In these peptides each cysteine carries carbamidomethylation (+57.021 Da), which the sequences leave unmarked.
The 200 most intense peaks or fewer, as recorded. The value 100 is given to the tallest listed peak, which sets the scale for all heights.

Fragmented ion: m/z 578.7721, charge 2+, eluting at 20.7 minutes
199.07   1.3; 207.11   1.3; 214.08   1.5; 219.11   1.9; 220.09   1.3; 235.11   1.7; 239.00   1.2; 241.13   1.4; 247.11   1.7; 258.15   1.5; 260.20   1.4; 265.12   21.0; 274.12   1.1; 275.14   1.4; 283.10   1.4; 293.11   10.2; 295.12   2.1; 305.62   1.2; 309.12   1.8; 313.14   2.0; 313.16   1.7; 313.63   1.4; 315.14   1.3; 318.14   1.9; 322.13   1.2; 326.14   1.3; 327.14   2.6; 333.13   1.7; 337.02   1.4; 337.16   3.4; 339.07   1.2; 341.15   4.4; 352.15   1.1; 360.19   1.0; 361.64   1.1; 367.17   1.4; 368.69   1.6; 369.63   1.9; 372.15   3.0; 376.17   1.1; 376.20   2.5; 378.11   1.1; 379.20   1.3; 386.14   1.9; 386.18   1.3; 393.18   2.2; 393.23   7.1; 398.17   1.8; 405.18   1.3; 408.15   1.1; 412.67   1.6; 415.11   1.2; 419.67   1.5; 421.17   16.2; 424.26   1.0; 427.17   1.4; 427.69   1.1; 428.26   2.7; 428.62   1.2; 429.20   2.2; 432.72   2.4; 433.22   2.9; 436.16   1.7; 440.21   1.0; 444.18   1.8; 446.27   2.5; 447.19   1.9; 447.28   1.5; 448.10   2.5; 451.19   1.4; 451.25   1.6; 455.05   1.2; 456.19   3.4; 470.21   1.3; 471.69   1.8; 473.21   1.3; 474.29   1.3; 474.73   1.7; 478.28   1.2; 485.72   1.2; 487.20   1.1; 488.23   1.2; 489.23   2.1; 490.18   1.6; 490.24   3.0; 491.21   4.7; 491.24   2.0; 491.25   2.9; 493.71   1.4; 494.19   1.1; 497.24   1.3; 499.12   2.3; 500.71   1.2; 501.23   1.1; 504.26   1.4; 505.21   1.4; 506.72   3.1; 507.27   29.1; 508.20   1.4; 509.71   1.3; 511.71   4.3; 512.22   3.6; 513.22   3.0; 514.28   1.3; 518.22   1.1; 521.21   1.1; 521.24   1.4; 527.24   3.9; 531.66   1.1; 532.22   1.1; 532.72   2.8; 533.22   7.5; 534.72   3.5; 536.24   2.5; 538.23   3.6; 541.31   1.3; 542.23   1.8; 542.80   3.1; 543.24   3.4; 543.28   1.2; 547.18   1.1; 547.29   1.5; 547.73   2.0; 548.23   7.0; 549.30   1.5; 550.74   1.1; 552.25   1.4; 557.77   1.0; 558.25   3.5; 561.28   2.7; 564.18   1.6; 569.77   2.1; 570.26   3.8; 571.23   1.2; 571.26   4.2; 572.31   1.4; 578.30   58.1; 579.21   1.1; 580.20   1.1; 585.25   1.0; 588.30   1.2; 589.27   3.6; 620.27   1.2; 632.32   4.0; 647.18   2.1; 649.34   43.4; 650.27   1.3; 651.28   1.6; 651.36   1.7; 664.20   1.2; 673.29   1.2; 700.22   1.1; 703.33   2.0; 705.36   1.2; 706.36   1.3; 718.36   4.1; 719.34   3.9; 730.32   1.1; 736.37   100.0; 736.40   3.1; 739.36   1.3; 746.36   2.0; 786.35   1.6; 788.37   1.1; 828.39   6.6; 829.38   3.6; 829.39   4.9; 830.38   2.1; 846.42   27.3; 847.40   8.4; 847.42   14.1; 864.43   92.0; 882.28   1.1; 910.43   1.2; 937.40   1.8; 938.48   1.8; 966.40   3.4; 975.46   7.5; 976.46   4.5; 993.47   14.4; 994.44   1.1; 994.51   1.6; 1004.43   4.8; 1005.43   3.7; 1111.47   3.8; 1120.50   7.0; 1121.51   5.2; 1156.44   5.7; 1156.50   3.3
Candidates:
#1 YEQSAANFAR: 99%
Formula: C50H73N15O17
Error: -1.1 ppm
Share of listed intensity explained: 51%
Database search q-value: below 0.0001
From protein: Glycosyltransferase hfsG (hfsG, A0A0H3C998)
Residues whose order the peaks leave open: F8-R10
Ion assignments: y3 +FAR (393.23), y4 +N (507.27), y6 +AA (649.34), y7 +S (736.37), y7^2 (368.69), y8 +Q (864.43), y8^2 (432.72), y9 +E (993.47), y9^2 (497.24), b2 +YE (293.11), b3 +Q (421.17), b4 +S (508.20), b6 +AA (650.27), y3-NH3 (376.20), y4-NH3 (490.24), y5-NH3 (561.28), y6-NH3 (632.32), y7-H2O (718.36), y7-NH3 (719.34), y8-H2O (846.42), y8-NH3 (847.40), y9-H2O (975.46), a2 (265.12), a3 (393.18), parent-NH3^2 (570.26), FA internal (219.11), y9-H2O iso1 (976.46)

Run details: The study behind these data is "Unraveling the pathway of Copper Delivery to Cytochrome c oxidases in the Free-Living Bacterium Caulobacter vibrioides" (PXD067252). Sample from Caulobacter vibrioides NA1000. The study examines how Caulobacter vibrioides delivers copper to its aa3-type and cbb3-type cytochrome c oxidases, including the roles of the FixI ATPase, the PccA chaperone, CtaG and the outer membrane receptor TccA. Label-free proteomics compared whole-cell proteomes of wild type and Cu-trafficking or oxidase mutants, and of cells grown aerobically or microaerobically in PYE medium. Peptides were generated by digestion with trypsin. Which instrument? timsTOF Pro.